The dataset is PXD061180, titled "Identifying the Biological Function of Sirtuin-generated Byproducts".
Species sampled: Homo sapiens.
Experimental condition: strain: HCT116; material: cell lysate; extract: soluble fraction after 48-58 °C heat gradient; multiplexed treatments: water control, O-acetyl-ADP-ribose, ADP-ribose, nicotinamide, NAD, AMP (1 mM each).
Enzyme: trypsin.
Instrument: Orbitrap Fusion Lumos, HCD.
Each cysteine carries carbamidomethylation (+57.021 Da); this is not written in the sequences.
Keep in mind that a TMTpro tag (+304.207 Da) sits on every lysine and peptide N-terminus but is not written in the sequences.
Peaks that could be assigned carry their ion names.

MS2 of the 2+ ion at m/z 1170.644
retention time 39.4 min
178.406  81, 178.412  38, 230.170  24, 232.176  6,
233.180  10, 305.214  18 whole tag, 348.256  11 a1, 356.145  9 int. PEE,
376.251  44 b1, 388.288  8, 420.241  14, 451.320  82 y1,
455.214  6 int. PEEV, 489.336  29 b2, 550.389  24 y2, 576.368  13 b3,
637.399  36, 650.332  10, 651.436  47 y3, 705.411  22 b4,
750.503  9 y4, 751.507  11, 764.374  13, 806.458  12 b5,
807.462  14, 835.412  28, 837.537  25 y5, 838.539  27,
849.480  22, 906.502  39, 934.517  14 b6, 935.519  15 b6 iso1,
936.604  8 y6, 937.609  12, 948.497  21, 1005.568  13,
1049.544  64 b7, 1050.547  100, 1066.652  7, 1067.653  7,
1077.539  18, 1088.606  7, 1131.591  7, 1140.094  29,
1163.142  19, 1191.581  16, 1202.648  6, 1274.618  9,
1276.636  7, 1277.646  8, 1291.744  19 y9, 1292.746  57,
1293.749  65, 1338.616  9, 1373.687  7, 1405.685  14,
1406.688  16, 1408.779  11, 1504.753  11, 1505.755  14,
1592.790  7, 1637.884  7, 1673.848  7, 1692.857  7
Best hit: ALSETQDPEEVSVTVK [99%]
Molecular formula: C89[13C]14H172N20[15N]4O36
Calculated mass: 2339.2717 Da
Share of listed intensity explained: 34%
Cleavages seen: 13 of 15
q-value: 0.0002
Protein: Clathrin heavy chain 1 (CLTC, Q00610)
Protein positions: 978-993
Taxon: Homo sapiens
Observed mass: 2339.273 Da
Order not shown by the fragments: P8-E10